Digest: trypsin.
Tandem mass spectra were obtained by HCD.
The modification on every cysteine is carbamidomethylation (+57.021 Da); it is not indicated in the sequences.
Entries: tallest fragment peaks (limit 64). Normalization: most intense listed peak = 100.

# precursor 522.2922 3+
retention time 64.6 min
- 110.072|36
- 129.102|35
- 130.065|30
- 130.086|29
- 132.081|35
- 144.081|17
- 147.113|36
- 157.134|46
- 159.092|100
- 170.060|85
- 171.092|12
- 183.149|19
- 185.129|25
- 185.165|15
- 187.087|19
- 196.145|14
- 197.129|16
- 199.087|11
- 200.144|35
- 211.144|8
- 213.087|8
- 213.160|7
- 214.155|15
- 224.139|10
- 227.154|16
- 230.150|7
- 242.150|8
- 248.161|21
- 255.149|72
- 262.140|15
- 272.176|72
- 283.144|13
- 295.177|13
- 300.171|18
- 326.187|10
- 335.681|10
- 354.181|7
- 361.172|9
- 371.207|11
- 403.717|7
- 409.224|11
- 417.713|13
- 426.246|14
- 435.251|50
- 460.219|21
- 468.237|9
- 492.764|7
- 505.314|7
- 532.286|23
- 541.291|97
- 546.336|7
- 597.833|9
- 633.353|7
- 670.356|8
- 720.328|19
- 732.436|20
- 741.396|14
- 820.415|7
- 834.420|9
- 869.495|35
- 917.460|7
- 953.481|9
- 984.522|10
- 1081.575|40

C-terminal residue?
Lysine (K).

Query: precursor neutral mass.
Take the m/z, subtract 1.00728, multiply what remains by 3, and you get 1563.855 Da.

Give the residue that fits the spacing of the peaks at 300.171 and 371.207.
A difference of 71.036 is observed; it matches alanine (A), residue mass 71.037.

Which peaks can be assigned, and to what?
147.11: y1 +K | 248.16: y2 +T | 732.44: y6 | 869.50: y7 +H | 435.25: y7^2 | 984.52: y8 +D | 492.76: y8^2 | 1081.58: y9 +P | 541.29: y9^2 | 597.83: y10^2 +I | 633.35: y11^2 +A | 300.17: b2 +WL | 371.21: b3 +A | 129.10: y1-H2O | 130.09: y1-NH3 | 230.15: y2-H2O | 426.25: y7-H2O^2 | 532.29: y9-H2O^2 | 272.18: a2 | 157.13: int LA-CO | 183.15: int IP-CO | 185.13: int LA | 211.14: int IP | 213.09: int PD | 214.16: int QL-CO | 242.15: int QL | 110.07: immonium H | 159.09: immonium W

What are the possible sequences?
1. WLAIPDHSRQLTK [99%]

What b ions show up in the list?
b2 and b3.